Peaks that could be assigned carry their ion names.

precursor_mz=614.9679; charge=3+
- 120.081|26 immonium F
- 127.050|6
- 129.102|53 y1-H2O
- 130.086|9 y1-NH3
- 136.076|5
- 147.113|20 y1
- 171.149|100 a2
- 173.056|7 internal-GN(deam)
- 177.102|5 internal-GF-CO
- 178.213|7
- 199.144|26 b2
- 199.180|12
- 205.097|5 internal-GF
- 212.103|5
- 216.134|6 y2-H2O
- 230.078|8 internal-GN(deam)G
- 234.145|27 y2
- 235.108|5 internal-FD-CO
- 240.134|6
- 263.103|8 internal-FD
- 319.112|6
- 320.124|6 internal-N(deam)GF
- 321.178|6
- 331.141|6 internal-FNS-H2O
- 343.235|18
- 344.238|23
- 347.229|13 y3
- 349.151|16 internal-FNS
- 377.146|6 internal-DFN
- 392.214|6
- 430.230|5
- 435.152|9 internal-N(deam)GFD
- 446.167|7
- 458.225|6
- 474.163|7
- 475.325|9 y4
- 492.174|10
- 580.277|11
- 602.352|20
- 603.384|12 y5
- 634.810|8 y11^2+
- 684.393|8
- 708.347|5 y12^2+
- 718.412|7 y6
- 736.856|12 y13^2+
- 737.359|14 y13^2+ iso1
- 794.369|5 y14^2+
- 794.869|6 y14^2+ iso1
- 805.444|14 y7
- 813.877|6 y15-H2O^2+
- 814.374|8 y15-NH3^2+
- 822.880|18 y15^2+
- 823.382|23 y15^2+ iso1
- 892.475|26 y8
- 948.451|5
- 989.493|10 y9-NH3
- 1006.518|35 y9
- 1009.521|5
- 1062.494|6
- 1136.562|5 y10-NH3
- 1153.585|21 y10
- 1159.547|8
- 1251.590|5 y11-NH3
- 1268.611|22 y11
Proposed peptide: VVGN(deam)GFDFNSSDQKLSK
Assignment confidence: confident, 99%
PTMs: deamidation on N4
Chemical formula: C80H123N21O29
Theoretical neutral mass: 1841.8796 Da
Precursor error: +1.3 ppm
Cleavages seen: 15 of 16
Neutral mass: 1841.882 Da

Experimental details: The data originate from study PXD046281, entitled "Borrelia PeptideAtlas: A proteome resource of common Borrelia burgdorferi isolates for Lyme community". Sample organism: Borreliella burgdorferi. Experimental condition: run type: fraction series; strain: B31-5A4; extract: total proteome, high pH reversed-phase fractionation; fraction: fraction 3.